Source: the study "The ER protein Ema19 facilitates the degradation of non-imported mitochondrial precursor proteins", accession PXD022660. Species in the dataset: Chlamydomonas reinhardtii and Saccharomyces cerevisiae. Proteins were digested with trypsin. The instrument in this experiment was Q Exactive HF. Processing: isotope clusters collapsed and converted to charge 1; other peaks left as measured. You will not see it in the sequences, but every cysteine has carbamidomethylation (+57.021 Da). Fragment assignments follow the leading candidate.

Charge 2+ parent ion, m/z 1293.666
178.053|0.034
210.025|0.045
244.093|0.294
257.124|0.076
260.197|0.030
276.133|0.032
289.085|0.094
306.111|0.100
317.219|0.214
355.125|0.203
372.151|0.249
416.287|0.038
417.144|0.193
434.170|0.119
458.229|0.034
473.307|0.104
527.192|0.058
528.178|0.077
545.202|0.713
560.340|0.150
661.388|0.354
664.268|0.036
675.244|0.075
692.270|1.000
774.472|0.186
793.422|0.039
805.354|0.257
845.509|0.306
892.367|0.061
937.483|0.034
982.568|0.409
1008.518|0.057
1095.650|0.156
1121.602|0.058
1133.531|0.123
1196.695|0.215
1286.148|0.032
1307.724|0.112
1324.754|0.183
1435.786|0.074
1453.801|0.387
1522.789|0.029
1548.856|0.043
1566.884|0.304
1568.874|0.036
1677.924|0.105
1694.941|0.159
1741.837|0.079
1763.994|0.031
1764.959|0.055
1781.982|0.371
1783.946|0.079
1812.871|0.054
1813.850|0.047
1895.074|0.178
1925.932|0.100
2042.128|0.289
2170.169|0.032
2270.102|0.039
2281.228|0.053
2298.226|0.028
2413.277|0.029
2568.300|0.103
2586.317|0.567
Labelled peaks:
260.197 y2
317.219 y3
416.287 y4
473.307 y5
560.340 y6
661.388 y7
774.472 y8
845.509 y9
982.568 y10
1095.650 y11
1196.695 y12
1324.754 y13
1453.801 y14
1566.884 y15
1694.941 y16
1781.982 y17
1895.074 y18
2042.128 y19
2170.169 y20
2298.226 y21
2413.277 y22
289.085 b2
417.144 b3
545.202 b4
692.270 b5
805.354 b6
1133.531 b9
1812.871 b15
1925.932 b16
2270.102 b20
1307.724 y13-17
1435.786 y14-18
1677.924 y16-17
1764.959 y17-17
2281.228 y21-17
527.192 b4-18
528.178 b4-17
675.244 b5-17
2586.317 precursor
244.093 DQ internal
257.124 QQ internal
276.133 QF internal
372.151 DQQ internal
Leading candidate: [Acetyl]-MDQQFLSQLEQTLHAITSGVGLK
Est. probability: 99%
Chemical formula: C113H184N30O37S | Bond coverage: 21 of 22 | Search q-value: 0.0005 | Neutral mass: 2585.317 Da | Residues the ladder does not order: L22-K23